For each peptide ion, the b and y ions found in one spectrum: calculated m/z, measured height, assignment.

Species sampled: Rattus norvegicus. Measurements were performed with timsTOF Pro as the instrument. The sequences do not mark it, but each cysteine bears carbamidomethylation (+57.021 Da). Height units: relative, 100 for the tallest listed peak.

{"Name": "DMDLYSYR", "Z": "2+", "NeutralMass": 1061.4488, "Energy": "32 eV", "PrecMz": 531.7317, "mass_to_charge": [425.214, 362.102, 588.278, 247.075, 816.389, 701.362, 475.186, 947.429, 338.182], "ab": [100, 33, 23, 23, 20, 13, 11, 9, 7], "assignment": ["y(3)", "b(3)", "y(4)", "b(2)", "y(6)", "y(5)", "b(4)", "y(7)", "y(2)"]}

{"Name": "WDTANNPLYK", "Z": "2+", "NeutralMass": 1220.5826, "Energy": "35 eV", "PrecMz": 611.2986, "mass_to_charge": [819.436, 520.313, 748.399, 634.356, 423.260, 1035.510, 920.484], "ab": [100, 82, 62, 50, 21, 18, 7], "assignment": ["y(7)", "y(4)", "y(6)", "y(5)", "y(3)", "y(9)", "y(8)"]}

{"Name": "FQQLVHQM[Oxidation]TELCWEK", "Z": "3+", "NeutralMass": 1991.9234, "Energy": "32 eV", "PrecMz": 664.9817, "mass_to_charge": [859.405, 622.265, 859.395, 735.349, 276.134, 738.834, 965.440, 923.435], "ab": [100, 90, 79, 77, 75, 70, 52, 39], "assignment": ["y(13)^2", "y(4)", "b(13)^2", "y(5)", "b(2)", "y(11)^2", "y(7)", "y(14)^2"]}

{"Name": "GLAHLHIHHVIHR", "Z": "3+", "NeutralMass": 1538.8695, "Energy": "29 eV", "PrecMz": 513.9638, "mass_to_charge": [558.315, 331.198, 524.799, 742.436, 315.180, 508.780, 649.871, 581.341, 492.293, 379.209, 685.389, 629.352, 425.262, 614.857, 879.495, 524.330, 440.251, 798.448, 1048.591, 911.532, 312.178, 661.389], "ab": [100, 63, 60, 50, 44, 44, 42, 41, 39, 37, 37, 36, 32, 32, 30, 30, 25, 23, 20, 19, 6, 5], "assignment": ["b(10)^2", "y(5)^2", "y(8)^2", "b(7)", "b(6)^2", "b(9)^2", "y(10)^2", "y(9)^2", "b(5)", "b(4)", "y(11)^2", "b(6)", "y(3)", "b(11)^2", "b(8)", "y(4)", "b(8)^2", "y(6)", "y(8)", "y(7)", "y(2)", "y(5)"]}

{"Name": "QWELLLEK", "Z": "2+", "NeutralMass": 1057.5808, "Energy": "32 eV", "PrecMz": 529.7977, "mass_to_charge": [502.324, 744.450, 615.408, 315.145, 389.239, 276.155, 557.272, 930.529, 670.356, 783.440], "ab": [100, 76, 60, 34, 33, 32, 27, 25, 23, 21], "assignment": ["y(4)", "y(6)", "y(5)", "b(2)", "y(3)", "y(2)", "b(4)", "y(7)", "b(5)", "b(6)"]}

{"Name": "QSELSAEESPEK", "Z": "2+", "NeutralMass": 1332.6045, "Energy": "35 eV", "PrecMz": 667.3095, "mass_to_charge": [876.395, 373.208, 589.283, 789.362, 216.098, 460.240, 1205.553, 1118.521, 545.257, 874.379, 961.411, 989.479, 718.325, 1187.506], "ab": [100, 90, 89, 82, 75, 66, 55, 44, 43, 42, 40, 40, 39, 37], "assignment": ["y(8)", "y(3)", "y(5)", "y(7)", "b(2)", "y(4)", "y(11)", "y(10)", "b(5)", "b(8)", "b(9)", "y(9)", "y(6)", "b(11)"]}

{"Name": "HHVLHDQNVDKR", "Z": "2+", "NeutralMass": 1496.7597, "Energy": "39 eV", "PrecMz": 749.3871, "mass_to_charge": [303.214, 275.125, 487.278, 1124.581, 759.411, 739.363, 1011.497, 867.422, 631.352, 1360.708, 874.438, 517.309, 624.336, 374.194, 981.465, 1223.649, 1323.655, 1080.533, 1195.560], "ab": [100, 50, 39, 34, 33, 31, 25, 23, 22, 22, 18, 18, 16, 15, 13, 11, 8, 6, 2], "assignment": ["y(2)", "b(2)", "b(4)", "y(9)", "y(6)", "b(6)", "y(8)", "b(7)", "y(5)", "y(11)", "y(7)", "y(4)", "b(5)", "b(3)", "b(8)", "y(10)", "b(11)", "b(9)", "b(10)"]}

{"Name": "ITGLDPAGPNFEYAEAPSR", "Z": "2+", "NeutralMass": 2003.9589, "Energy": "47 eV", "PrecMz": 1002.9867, "mass_to_charge": [500.271, 668.361, 385.245, 1505.702, 272.160, 922.427, 793.384, 359.204, 1069.495, 430.241, 630.321, 1280.591, 936.479, 725.383, 559.283, 597.324], "ab": [100, 82, 72, 69, 69, 67, 61, 59, 54, 53, 51, 40, 37, 36, 34, 8], "assignment": ["b(5)", "b(7)", "b(4)", "y(14)", "b(3)", "y(8)", "y(7)", "y(3)", "y(9)", "y(4)", "y(6)", "y(11)", "b(10)", "b(8)", "y(5)", "b(6)"]}

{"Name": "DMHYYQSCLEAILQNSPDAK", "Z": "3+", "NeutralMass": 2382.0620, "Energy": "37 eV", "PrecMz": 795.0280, "mass_to_charge": [599.736, 631.305, 872.447, 699.776, 430.230, 419.663, 493.269, 759.363, 664.258, 756.318, 528.788, 933.911, 517.262, 710.260, 1398.545, 985.531, 1185.611, 333.177, 1085.381, 1327.508, 838.319, 547.197, 1198.466, 1056.568, 925.351], "ab": [100, 86, 83, 68, 66, 63, 60, 54, 54, 50, 50, 42, 40, 38, 38, 30, 29, 27, 17, 17, 15, 14, 14, 13, 7], "assignment": ["b(9)^2", "y(6)", "y(8)", "b(11)^2", "y(4)", "b(6)^2", "y(9)^2", "y(7)", "b(10)^2", "b(12)^2", "y(10)^2", "b(15)^2", "y(5)", "b(5)", "b(11)", "y(9)", "y(11)", "y(3)", "b(8)", "b(10)", "b(6)", "b(4)", "b(9)", "y(10)", "b(7)"]}

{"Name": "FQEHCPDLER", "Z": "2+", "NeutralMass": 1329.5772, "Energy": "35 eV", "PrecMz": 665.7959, "mass_to_charge": [789.356, 629.325, 1055.458, 417.246, 702.266, 914.346, 532.273, 276.134, 926.415, 1027.430, 542.236, 1156.473, 405.177], "ab": [100, 68, 37, 31, 27, 25, 25, 24, 21, 14, 14, 13, 11], "assignment": ["y(6)", "y(5)", "y(8)", "y(3)", "b(5)", "b(7)", "y(4)", "b(2)", "y(7)", "b(8)", "b(4)", "b(9)", "b(3)"]}

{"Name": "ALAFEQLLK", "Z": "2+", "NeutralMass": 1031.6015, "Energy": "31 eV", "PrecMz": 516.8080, "mass_to_charge": [630.382, 501.340, 777.451, 256.166, 848.488, 961.572, 260.197], "ab": [100, 84, 84, 71, 68, 67, 48], "assignment": ["y(5)", "y(4)", "y(6)", "b(3)", "y(7)", "y(8)", "y(2)"]}